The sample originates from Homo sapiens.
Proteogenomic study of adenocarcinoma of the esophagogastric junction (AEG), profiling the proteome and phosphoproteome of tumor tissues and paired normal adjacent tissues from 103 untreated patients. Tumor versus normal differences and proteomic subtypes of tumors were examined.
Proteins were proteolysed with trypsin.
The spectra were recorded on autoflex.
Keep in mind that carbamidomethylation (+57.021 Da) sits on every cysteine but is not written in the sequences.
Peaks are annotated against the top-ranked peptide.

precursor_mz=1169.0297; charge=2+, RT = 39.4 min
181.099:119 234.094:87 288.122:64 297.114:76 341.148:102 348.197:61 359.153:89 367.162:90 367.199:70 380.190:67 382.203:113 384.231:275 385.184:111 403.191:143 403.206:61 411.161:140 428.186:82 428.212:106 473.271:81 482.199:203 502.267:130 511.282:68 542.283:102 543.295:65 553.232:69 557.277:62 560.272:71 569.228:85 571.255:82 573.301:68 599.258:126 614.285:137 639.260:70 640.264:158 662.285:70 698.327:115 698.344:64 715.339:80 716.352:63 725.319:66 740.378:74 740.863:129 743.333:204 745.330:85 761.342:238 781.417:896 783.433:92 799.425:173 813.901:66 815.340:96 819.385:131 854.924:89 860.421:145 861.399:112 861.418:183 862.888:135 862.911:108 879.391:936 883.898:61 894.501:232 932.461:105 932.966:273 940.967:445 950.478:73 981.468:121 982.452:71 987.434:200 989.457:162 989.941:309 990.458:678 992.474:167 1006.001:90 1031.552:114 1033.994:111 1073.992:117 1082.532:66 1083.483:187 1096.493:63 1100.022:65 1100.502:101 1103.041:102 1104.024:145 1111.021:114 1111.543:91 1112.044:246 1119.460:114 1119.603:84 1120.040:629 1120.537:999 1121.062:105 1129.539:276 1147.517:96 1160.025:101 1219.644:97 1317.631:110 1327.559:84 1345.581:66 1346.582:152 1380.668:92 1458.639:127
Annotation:
341.148,b4-H2O
359.153,b4
411.161,y3
482.199,y4
542.283,y6-H3PO4
569.228,y5
614.285,b7
640.264,y6
743.333,b8-H2O
761.342,b8
781.417,y9-H3PO4
860.421,b9
879.391,y9
894.501,y10-H3PO4
940.967,y19-H3PO4^2
989.941,y19^2
992.474,y10
1031.552,y11-H3PO4
1033.994,y21-H3PO4^2
1073.992,y21-H2O^2
1111.543,y11-H2O
1120.040,precursor-H3PO4^2
1120.537,precursor-H3PO4^2+i
1129.539,y11
1160.025,precursor-H2O^2
1219.644,y13-H3PO4
1317.631,y13
1327.559,b13-H2O
1345.581,b13
1458.639,b14
Leading candidate: ATGEPGTFVCTSHLPAAASAS[Phospho]PK [98%]
Error: -2.6 ppm; Intensity explained: 49%; Measured neutral mass: 2336.045 Da; Order not fixed by the main ion series: A1-E4, P5-T7, T11-S12, P15-A17, S21-K23